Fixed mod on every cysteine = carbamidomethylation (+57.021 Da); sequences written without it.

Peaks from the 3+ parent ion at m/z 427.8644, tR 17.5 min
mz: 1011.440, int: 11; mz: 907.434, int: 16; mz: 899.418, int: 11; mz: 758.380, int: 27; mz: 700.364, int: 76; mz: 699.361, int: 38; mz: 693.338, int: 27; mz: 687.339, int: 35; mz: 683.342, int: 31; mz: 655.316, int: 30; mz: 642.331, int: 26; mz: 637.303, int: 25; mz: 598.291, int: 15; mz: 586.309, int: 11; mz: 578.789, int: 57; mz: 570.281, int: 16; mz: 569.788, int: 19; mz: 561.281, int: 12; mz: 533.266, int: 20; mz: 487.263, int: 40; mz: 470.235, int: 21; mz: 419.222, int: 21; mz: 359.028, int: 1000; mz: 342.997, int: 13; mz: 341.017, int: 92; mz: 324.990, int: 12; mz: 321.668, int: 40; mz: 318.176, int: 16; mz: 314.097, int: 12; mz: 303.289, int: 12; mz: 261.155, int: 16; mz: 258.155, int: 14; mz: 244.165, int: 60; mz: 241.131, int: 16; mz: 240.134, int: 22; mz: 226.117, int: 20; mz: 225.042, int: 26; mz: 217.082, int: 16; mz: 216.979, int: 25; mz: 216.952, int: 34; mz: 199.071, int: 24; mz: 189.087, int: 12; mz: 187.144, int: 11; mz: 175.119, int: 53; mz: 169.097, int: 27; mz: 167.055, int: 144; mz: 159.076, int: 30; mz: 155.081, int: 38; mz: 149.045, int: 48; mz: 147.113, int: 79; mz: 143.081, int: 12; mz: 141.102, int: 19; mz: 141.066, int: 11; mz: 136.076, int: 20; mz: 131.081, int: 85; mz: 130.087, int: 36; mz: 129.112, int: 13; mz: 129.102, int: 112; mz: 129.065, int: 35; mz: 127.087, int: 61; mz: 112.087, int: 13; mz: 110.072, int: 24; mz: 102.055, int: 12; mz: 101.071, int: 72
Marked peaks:
* 147.11 = y1 +K
* 693.34 = y6
* 907.43 = y8 +DV
* 159.08 = b2 +SA
* 129.10 = y1-18
* 130.09 = y1-17
* 561.28 = y5-17
* 141.07 = b2-18
* 131.08 = a2
What it could be:
1. SADTDVDTSKDK: low, 55%
2. anything else: low, 45%
Observed mass: 1280.571 Da

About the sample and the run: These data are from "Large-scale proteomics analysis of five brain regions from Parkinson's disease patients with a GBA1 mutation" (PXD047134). The sample comes from Homo sapiens. Non-targeted proteomics of post-mortem brain tissue from Parkinson's disease patients with a GBA1 mutation, idiopathic Parkinson's disease patients and matched controls. The study asks how protein levels and pathways differ between these groups across five brain regions. Recorded for this sample: material: brain tissue; clinical group: control. The sample was digested using trypsin. Data were collected with HCD fragmentation on Q Exactive HF.